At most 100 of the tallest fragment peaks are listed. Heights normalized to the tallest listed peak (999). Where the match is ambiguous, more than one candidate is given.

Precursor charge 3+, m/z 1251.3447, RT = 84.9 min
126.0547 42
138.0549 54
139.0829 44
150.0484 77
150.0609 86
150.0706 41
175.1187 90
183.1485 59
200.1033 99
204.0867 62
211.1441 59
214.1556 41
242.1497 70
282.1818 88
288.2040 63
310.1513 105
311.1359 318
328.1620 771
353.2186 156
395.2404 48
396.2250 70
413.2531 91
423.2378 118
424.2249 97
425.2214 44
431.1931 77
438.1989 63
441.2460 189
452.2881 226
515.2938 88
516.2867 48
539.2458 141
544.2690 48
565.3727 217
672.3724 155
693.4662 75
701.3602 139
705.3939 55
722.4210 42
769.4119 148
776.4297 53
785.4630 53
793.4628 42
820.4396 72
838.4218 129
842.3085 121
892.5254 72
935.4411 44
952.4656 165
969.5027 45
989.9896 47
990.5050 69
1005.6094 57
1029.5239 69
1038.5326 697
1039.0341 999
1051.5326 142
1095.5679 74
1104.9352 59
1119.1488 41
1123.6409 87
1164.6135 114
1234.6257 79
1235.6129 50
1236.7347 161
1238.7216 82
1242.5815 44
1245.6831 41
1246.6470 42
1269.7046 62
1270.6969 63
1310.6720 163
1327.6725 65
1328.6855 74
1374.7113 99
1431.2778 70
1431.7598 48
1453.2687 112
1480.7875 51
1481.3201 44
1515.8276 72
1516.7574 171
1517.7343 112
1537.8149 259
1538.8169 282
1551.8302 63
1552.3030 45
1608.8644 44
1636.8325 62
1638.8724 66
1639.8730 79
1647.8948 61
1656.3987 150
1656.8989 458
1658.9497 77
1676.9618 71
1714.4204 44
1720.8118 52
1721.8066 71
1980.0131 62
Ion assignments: [(175.12, "y1 +R"), (515.29, "y5"), (701.36, "y7 +GE"), (838.42, "y8 +H"), (952.47, "y9 +N"), (1051.53, "y10 +V"), (1164.61, "y11 +L"), (1327.67, "y12 +Y"), (1537.81, "y14 +PL"), (769.41, "y14++"), (1638.87, "y15 +T"), (1038.53, "y19++"), (1656.40, "y31++"), (200.10, "b2 +QA"), (328.16, "b3 +Q"), (441.25, "b4 +I"), (722.42, "b7 +PLA"), (793.46, "b8 +A"), (892.53, "b9 +V"), (1005.61, "b10 +I"), (1676.96, "b16"), (935.44, "y9-NH3"), (1029.52, "y19-H2O++"), (1647.89, "y31-NH3++"), (310.15, "b3-H2O"), (311.14, "b3-NH3"), (423.24, "b4-H2O"), (424.22, "b4-NH3"), (705.39, "b7-NH3"), (776.43, "b8-NH3"), (1658.95, "b16-H2O"), (413.25, "a4"), (1245.68, "prec-NH3+++"), (183.15, "internal-IP-CO"), (211.14, "internal-IP"), (214.16, "internal-QI-CO"), (242.15, "internal-QI"), (282.18, "internal-PLA"), (353.22, "internal-PLAA"), (431.19, "internal-PFAD"), (438.20, "internal-PPNE"), (452.29, "internal-QIPL"), (539.25, "internal-PPNET"), (565.37, "internal-PLAAVI"), (1039.03, "y19++ M+1"), (1328.69, "y12 M+1"), (1538.82, "y14 M+1"), (1639.87, "y15 M+1"), (1656.90, "y31++ M+1")]
Top hit: QAQIPLAAVIKPFADIPPNETPLYLVNHGESGPVR
ID confidence: near certain, 99%
Modified residues: none
Calculated mass: 3751.0097 Da
Intensity explained: 68%
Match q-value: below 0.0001
Protein match: SEC24 homolog D, COPII coat complex component (Sec24d, Q6NXL1)

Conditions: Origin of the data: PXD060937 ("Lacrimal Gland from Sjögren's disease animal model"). Organism(s): Mus musculus. Lacrimal glands lysed in 8 M urea buffer, sonicated; 200 µg protein digested with trypsin/Lys-C on S-Trap; nanoLC (C18, 120 min gradient) on Orbitrap Fusion, DDA top-20 HCD, label-free quantitation. The sample: material: lacrimal gland; strain: NOR/LtJ (NOD-derived); health: Sjögren's disease model (dry eye); time: 38 weeks of age; extract: urea lysate, S-Trap tryptic digest. The peptides result from digestion with trypsin. The instrument in this experiment was Orbitrap Fusion ETD; ions were fragmented by HCD.